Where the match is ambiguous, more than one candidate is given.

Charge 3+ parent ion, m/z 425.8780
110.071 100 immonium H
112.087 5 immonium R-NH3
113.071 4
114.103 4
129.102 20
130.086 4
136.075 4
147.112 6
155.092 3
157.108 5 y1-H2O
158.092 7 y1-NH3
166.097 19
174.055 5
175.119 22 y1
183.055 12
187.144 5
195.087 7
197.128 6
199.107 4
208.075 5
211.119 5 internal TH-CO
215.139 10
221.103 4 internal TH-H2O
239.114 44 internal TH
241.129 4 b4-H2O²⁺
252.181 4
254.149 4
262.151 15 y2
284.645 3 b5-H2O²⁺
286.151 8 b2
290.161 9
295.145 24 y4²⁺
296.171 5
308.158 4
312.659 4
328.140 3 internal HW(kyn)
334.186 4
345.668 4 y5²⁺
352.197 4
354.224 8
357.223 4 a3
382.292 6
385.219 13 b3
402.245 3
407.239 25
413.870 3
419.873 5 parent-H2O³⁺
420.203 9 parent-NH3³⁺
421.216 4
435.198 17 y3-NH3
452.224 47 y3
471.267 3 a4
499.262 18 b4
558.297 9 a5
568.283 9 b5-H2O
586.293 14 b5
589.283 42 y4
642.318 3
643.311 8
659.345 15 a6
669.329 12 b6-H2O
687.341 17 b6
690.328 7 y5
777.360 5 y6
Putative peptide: REVNSTHW(kyn)SR - 90%
Modified residues: oxidation to kynurenine on W8 | Elemental formula: C52H82N20O18 | Mass error: +0.4 ppm | Intensity explained: 70% | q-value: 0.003 | Protein match: Titin (TTN, Q8WZ42)

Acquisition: Biological source: Homo sapiens. Digestion was done with trypsin. Fragment spectra were generated by HCD and measured on Q Exactive.